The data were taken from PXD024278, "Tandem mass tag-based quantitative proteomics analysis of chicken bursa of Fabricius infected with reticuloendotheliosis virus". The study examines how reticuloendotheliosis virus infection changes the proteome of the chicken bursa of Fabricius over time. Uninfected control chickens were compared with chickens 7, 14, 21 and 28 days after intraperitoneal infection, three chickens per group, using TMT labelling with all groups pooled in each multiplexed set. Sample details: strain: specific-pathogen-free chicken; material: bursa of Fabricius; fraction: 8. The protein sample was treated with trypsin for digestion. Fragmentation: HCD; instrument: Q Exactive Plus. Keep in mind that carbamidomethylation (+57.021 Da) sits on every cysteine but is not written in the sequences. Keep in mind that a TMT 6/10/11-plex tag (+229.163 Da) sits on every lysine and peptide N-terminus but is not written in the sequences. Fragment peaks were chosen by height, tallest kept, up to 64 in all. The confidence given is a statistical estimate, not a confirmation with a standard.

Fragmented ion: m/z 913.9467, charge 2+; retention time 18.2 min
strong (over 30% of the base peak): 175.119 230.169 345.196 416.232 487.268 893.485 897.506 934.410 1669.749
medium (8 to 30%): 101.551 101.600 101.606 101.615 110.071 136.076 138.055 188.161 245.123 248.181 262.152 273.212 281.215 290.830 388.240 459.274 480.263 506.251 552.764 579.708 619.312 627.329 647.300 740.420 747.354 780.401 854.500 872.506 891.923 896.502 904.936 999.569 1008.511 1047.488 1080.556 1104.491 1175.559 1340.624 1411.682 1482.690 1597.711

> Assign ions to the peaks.
| m/z | ion |
|---|---|
| 175.12 | y(1) +R |
| 262.15 | y(2) +S |
| 780.40 | y(7) |
| 893.49 | y(8) +L |
| 1008.51 | y(9) +D |
| 1340.62 | y(12) +CTA |
| 1411.68 | y(13) +A |
| 1482.69 | y(14) +A |
| 345.20 | b(1) +D |
| 416.23 | b(2) +A |
| 487.27 | b(3) +A |
| 647.30 | b(4) +C |
| 934.41 | b(7) +TAD |
| 1047.49 | b(8) +L |
| 1175.56 | b(10) +GA |
| 245.12 | y(2)-NH3 |
| 388.24 | a(2) |
| 459.27 | a(3) |
| 904.94 | p-H2O^2 |
| 136.08 | imm. Y |
| 230.17 | whole tag |

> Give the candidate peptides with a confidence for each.
DAACTADLGAQYVSR [99%]

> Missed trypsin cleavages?
It has none.

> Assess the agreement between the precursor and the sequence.
Theoretical m/z 913.9489; mass error -2.4 ppm.

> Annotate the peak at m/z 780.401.
The peak at m/z 780.401 belongs to y(7), i.e. the last 7 residues (GAQYVSR), charge 1+.

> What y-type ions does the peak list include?
y1, y2, y7, y8, y9, y12, y13 and y14.